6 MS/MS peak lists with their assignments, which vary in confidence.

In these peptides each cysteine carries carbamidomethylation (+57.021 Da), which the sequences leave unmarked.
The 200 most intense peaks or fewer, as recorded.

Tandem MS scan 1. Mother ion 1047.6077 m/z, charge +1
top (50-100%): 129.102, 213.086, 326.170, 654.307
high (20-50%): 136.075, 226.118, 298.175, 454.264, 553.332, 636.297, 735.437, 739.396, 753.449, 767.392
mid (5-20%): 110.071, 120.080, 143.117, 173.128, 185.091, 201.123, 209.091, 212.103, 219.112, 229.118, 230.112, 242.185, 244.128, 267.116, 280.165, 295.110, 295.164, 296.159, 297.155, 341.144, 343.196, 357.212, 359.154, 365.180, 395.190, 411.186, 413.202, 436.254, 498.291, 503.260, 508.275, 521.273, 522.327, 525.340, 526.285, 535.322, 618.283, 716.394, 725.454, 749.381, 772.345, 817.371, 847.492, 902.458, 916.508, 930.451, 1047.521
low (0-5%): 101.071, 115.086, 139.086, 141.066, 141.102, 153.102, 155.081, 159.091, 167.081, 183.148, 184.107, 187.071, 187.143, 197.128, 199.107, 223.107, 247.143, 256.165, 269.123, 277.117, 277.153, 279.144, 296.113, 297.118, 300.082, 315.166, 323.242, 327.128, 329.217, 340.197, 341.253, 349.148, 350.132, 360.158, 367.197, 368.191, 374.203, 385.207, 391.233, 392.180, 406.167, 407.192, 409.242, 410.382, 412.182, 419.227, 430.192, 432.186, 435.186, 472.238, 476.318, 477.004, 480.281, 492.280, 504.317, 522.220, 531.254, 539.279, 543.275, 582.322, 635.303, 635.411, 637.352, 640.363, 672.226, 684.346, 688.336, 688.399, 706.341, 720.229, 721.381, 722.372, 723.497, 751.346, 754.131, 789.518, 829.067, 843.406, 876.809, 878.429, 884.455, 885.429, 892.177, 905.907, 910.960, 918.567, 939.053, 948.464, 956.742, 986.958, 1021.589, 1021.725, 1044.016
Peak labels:
295.16: y2
522.33: y4
635.41: y5
847.49: y7
201.12: b2
298.18: b3
413.20: b4
526.29: b5
753.45: b7
916.51: b8
277.15: y2-H2O
504.32: y4-H2O
395.19: b4-H2O
508.28: b5-H2O
637.35: b6-NH3
735.44: b7-H2O
173.13: a2
385.21: a4
498.29: a5
725.45: a7
136.08: Imm-Y
Sequence: SLPDIKVYL, high
Formula: C50H82N10O14
Explained intensity: 19%
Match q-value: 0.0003
Stretches of unproven order: S1-L2, K6-V7

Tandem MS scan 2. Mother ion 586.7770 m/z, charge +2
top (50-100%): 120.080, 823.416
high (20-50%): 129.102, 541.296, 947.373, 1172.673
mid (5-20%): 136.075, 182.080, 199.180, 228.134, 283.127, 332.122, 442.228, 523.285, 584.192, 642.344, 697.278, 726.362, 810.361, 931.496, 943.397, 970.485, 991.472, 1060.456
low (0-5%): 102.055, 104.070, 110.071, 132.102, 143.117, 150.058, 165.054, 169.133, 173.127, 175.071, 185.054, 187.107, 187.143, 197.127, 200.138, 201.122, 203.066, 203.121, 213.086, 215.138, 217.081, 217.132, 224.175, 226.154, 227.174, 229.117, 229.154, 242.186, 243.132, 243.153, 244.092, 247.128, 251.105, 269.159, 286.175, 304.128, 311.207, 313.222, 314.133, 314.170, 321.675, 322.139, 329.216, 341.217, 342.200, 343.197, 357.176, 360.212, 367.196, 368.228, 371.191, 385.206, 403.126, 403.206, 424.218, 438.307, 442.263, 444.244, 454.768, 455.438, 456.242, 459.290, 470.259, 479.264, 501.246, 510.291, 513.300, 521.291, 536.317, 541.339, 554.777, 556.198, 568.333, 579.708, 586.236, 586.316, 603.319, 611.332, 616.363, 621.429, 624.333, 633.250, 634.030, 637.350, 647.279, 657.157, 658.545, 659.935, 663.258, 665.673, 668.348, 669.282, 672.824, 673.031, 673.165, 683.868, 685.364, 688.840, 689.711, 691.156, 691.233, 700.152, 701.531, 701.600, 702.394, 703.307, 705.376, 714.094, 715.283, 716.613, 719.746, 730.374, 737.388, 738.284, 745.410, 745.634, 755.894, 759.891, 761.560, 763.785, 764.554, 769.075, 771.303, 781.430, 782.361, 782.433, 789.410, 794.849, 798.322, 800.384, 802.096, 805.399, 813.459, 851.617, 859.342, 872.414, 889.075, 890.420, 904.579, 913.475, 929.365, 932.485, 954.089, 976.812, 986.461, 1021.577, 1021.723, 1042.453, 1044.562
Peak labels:
182.08: y1
283.13: y2
510.29: y4
611.33: y5
726.36: y6
823.42: y7
970.49: y8
203.07: b2
663.26: b6
890.42: b8
991.47: b9
805.40: y7-H2O
403.21: y7-H2O^2+
185.05: b2-H2O
332.12: b3-H2O
872.41: b8-H2O
175.07: a2
322.14: a3
311.21: internal-TKV-H2O
314.13: internal-PDT
329.22: internal-TKV
442.23: internal-PDTK
444.24: internal-DTKV
541.30: internal-PDTKV
642.34: internal-PDTKVT
120.08: Imm-F
136.08: Imm-Y
Sequence: DSFPDTKVTY, high
Formula: C53H77N11O19
Explained intensity: 43%
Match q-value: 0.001
Stretches of unproven order: D1-S2, K7-V8

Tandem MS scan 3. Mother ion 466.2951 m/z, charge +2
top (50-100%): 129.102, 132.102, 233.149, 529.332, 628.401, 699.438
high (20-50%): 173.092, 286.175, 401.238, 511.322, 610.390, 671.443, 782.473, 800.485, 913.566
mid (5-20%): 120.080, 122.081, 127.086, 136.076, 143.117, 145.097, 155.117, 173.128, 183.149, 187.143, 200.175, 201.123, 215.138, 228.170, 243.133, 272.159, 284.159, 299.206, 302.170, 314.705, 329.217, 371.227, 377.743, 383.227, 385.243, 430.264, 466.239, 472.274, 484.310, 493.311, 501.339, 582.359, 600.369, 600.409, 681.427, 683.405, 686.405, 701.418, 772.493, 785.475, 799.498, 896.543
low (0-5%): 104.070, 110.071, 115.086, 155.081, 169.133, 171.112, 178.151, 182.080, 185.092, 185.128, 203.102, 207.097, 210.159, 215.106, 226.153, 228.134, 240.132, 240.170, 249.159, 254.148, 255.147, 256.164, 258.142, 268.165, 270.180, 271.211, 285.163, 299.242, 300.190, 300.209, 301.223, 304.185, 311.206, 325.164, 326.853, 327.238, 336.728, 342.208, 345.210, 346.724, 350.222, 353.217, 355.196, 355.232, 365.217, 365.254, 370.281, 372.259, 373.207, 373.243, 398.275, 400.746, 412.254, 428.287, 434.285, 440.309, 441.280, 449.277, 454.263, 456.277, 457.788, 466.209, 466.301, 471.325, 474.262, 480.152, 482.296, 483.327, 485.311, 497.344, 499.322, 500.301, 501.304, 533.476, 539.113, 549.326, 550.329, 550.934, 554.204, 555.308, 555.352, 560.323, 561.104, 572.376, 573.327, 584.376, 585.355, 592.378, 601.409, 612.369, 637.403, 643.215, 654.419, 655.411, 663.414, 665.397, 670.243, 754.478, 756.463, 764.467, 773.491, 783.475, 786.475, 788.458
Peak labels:
132.10: y1
233.15: y2
304.19: y3
228.17: b2
329.22: b3
430.26: b4
529.33: b5
628.40: b6
314.71: b6^2+
699.44: b7
350.22: b7^2+
800.49: b8
400.75: b8^2+
215.14: y2-H2O
286.18: y3-H2O
385.24: y4-H2O
484.31: y5-H2O
585.36: y6-H2O
686.41: y7-H2O
785.48: y8-H2O
210.16: b2-H2O
311.21: b3-H2O
412.25: b4-H2O
511.32: b5-H2O
256.16: b5-H2O^2+
610.39: b6-H2O
681.43: b7-H2O
782.47: b8-H2O
200.18: a2
301.22: a3
501.34: a5
600.41: a6
671.44: a7
772.49: a8
143.12: internal-VA-CO
145.10: internal-AT-CO
155.08: internal-AT-H2O
171.11: internal-VA
173.09: internal-AT
173.13: internal-VT-CO
185.09: internal-TT-H2O
201.12: internal-VT
203.10: internal-TT
254.15: internal-VAT-H2O
270.18: internal-VVA
272.16: internal-VAT
284.16: internal-VTT-H2O
300.19: internal-TVV
302.17: internal-VTT
371.23: internal-TVVA
401.24: internal-VTTV
285.16: internal-VTT-H2O isotope
485.31: y5-H2O isotope
601.41: a6 isotope
773.49: a8 isotope
783.48: b8-H2O isotope
786.48: y8-H2O isotope
Sequence: KVTTVVATL, high
Formula: C42H78N10O13
Explained intensity: 67%
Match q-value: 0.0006
Stretches of unproven order: K1-V2

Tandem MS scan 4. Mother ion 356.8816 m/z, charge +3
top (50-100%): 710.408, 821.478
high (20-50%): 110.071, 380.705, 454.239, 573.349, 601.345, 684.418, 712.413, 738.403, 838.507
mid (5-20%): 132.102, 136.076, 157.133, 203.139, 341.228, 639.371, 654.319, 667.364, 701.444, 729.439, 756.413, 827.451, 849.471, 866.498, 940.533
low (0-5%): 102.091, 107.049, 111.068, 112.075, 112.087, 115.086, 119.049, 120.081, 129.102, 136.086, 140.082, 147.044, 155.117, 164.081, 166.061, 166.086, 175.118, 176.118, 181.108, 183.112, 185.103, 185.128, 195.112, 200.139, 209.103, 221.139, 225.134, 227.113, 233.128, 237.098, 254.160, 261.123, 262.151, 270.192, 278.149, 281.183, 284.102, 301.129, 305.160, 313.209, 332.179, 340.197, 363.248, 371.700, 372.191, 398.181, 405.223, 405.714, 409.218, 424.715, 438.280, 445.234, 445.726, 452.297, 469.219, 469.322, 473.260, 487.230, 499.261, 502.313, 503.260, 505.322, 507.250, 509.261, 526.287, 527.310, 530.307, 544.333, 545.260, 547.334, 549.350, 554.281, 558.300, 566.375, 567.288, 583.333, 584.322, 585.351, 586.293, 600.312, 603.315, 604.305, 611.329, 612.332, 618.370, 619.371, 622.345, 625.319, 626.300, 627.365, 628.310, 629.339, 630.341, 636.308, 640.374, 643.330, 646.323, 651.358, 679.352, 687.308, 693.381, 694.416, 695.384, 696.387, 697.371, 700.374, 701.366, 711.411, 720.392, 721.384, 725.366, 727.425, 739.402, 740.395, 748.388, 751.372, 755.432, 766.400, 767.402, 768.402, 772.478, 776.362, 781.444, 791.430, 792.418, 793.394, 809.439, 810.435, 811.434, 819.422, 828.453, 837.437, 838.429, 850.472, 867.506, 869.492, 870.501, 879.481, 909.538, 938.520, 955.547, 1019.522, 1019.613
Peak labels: nothing assigned
Sequence: unidentified

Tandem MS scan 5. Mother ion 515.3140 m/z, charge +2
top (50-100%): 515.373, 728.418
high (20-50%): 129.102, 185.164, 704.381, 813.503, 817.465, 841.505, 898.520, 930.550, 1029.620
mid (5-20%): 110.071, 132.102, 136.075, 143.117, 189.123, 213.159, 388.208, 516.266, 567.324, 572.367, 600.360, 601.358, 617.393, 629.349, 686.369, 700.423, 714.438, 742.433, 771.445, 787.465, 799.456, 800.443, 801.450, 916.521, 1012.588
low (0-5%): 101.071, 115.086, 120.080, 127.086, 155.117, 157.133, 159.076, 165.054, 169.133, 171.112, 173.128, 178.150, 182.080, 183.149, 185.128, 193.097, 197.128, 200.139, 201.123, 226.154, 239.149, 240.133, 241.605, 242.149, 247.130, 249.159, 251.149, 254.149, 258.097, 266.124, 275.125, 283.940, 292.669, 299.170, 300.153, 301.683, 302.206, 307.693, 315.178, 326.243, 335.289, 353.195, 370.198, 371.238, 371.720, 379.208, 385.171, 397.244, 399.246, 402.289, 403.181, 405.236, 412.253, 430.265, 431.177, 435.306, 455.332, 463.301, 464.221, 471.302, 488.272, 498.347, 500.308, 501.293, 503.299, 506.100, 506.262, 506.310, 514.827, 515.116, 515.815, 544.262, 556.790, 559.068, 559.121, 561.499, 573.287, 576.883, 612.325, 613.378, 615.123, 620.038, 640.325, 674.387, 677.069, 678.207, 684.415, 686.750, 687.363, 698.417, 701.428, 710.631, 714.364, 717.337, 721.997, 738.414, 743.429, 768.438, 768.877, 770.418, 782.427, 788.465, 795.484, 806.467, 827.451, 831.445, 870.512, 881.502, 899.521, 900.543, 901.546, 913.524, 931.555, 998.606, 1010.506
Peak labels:
132.10: y1
189.12: y2
302.21: y3
430.27: y4
567.32: y5
704.38: y6
817.47: y7
930.55: y8
213.16: b2
326.24: b3
463.30: b4
600.36: b5
728.42: b6
841.51: b7
898.52: b8
171.11: y2-H2O
800.44: y7-NH3
913.52: y8-NH3
412.25: b7-H2O^2+
881.50: b8-NH3
185.16: a2
435.31: a4
572.37: a5
700.42: a6
813.50: a7
506.31: prec-H2O^2+
1029.62: prec
242.15: internal-QI
247.13: internal-HH-CO
251.15: internal-LH
266.12: internal-HQ
275.13: internal-HH
299.17: internal-QIG
379.21: internal-HQI
388.21: internal-LHH
403.18: internal-HHQ
501.29: internal-LLHH
516.27: internal-LHHQ
101.07: Imm-Q
110.07: Imm-H
601.36: b5 isotope
701.43: a6 isotope
899.52: b8 isotope
931.56: y8 isotope
Sequence: VLLHHQIGL, high
Formula: C48H80N14O11
Explained intensity: 57%
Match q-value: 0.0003
Stretches of unproven order: none

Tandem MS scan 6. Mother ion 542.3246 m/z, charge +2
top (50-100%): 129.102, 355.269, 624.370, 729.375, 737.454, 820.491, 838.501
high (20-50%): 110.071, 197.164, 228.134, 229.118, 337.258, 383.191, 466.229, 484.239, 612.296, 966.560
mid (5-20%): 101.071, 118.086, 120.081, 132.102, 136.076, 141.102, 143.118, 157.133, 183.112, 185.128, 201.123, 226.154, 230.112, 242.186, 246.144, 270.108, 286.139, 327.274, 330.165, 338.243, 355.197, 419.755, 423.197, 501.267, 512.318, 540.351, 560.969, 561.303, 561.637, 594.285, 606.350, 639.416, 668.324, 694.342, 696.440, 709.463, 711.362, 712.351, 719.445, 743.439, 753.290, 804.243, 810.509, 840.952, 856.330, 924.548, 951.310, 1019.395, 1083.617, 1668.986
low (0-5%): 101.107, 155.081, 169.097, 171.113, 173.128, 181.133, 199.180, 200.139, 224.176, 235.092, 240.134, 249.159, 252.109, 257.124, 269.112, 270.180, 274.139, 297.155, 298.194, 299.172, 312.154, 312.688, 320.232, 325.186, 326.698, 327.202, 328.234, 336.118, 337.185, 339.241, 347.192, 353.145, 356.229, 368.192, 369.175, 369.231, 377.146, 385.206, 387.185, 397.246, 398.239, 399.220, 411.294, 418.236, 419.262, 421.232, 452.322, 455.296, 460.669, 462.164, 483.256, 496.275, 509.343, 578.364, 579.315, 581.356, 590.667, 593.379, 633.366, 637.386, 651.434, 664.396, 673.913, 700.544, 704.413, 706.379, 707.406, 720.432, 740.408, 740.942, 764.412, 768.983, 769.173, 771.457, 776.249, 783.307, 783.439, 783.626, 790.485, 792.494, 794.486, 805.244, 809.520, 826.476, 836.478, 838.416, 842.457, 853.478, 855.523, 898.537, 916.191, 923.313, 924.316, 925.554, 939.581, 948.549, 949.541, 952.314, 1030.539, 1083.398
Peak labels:
118.09: y1
246.14: y2
347.19: y3
729.38: y7
842.46: y8
242.19: b2
355.27: b3
452.32: b4
509.34: b5
624.37: b6
312.69: b6^2+
737.45: b7
369.23: b7^2+
838.50: b8
419.76: b8^2+
966.56: b9
228.13: y2-H2O
229.12: y2-NH3
330.17: y3-NH3
711.36: y7-H2O
712.35: y7-NH3
224.18: b2-H2O
337.26: b3-H2O
338.24: b3-NH3
719.45: b7-H2O
720.43: b7-NH3
820.49: b8-H2O
948.55: b9-H2O
949.54: b9-NH3
101.11: a1
327.27: a3
709.46: a7
810.51: a8
155.08: internal-PG
230.11: internal-TQ
270.11: internal-PGD
286.14: internal-GDL
383.19: internal-LPGD
387.19: internal-GDLT
484.24: internal-PGDLT
612.30: internal-PGDLTQ
101.07: Imm-Q
Sequence: KLLPGDLTQV, high
Formula: C49H86N12O15
Explained intensity: 52%
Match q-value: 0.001
Stretches of unproven order: K1-L2

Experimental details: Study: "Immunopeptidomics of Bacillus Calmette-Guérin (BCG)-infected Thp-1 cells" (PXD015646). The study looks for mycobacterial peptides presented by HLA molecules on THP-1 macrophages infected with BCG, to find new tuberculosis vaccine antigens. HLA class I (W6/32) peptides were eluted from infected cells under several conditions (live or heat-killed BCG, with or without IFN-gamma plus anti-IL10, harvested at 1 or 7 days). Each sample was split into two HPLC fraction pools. The analysis was done without digesting the sample with a protease. Mass spectrometer used: Orbitrap Fusion Lumos.